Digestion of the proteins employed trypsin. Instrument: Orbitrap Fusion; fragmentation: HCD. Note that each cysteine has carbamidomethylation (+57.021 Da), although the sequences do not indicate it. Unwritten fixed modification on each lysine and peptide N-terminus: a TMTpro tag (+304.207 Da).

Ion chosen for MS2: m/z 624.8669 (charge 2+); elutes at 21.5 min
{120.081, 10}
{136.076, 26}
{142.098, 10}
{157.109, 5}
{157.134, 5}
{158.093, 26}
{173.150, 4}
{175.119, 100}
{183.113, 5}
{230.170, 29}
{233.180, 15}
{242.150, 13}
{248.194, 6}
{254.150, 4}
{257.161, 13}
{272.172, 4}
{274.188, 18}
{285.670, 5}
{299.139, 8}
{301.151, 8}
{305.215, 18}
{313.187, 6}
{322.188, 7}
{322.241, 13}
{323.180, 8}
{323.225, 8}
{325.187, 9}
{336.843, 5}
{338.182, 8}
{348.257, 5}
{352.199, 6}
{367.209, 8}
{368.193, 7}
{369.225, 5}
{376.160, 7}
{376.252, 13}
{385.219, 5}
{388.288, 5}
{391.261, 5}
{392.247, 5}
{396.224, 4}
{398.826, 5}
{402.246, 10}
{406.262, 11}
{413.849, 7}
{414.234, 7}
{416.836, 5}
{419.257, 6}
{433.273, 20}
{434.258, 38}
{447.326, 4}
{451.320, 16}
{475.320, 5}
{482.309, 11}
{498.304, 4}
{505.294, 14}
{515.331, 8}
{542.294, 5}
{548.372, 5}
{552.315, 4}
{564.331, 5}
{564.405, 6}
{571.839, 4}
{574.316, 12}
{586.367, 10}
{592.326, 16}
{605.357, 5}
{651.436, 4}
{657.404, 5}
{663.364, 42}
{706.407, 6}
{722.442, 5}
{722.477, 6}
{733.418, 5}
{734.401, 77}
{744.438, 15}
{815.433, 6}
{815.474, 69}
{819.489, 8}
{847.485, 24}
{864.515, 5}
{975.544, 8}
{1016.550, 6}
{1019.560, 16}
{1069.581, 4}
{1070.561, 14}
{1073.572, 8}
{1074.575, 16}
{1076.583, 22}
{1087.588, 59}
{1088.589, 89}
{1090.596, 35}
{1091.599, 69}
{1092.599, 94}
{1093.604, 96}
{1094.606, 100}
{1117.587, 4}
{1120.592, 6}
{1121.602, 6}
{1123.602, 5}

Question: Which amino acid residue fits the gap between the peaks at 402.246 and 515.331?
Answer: Taking the difference yields 113.085, in agreement with leucine or isoleucine (L/I), residue mass 113.084.

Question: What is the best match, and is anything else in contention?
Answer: EASAALQVR
Probability correct: 0.99
Alternative assignments: none

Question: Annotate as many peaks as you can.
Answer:
157.11,y1-H2O
158.09,y1-NH3
175.12,y1
257.16,y2-NH3
274.19,y2
301.15,int(ASAA)
305.22,whole tag
313.19,int(ALQ)
385.22,y3-NH3
402.25,y3
406.26,a1
434.26,b1
498.30,y4-NH3
505.29,b2
515.33,y4
564.33,a3
574.32,b3-H2O
586.37,y5
592.33,b3
657.40,y6
663.36,b4
706.41,a5
734.40,b5
744.44,y7
815.47,y8
819.49,a6
847.49,b6
975.54,b7

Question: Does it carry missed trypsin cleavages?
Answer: No.